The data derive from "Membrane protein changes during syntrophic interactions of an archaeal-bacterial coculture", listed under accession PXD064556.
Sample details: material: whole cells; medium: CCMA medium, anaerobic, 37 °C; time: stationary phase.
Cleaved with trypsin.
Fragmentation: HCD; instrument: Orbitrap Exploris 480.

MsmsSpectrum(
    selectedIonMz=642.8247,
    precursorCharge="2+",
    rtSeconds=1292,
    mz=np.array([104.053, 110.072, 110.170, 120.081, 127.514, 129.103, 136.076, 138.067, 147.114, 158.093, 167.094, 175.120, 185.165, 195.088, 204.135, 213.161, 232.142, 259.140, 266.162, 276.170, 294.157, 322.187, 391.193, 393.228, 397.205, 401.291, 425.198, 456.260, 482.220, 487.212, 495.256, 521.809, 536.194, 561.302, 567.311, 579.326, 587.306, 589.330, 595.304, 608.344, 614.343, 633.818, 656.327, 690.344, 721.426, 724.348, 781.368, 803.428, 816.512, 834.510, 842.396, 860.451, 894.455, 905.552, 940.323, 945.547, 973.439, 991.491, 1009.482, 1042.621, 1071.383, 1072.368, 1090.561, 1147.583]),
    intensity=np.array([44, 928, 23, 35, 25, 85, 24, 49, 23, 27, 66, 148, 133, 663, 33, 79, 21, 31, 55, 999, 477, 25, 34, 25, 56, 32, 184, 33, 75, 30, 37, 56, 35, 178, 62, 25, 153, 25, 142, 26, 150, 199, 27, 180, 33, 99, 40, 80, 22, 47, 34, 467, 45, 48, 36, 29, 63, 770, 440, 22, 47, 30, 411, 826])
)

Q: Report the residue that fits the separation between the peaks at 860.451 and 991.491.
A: Peak-to-peak difference 131.040; matches methionine (M), residue mass 131.040.

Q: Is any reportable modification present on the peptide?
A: No, there is none to report.

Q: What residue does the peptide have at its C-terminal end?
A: R (arginine).

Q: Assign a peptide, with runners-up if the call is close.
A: HGVMGIEGIDTR, probability 99%

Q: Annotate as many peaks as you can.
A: 175.120: y1 | 276.170: y2 | 391.193: y3 | 561.302: y5 | 690.344: y6 | 803.428: y7 | 860.451: y8 | 991.491: y9 | 1090.561: y10 | 1147.583: y11 | 195.088: b2 | 294.157: b3 | 425.198: b4 | 482.220: b5 | 595.304: b6 | 724.348: b7 | 781.368: b8 | 894.455: b9 | 1009.482: b10 | 158.093: y1-NH3 | 259.140: y2-NH3 | 167.094: a2 | 266.162: a3 | 397.205: a4 | 567.311: a6 | 633.818: prec-H2O^2+ | 104.053: imm. M | 110.072: imm. H
Probable co-eluting peptide: KDHALLISGFGK (2+, m/z 643.37): 147.114: y1 | 204.135: y2 | 495.256: y5 | 608.344: y6 | 721.426: y7 | 834.510: y8 | 905.552: y9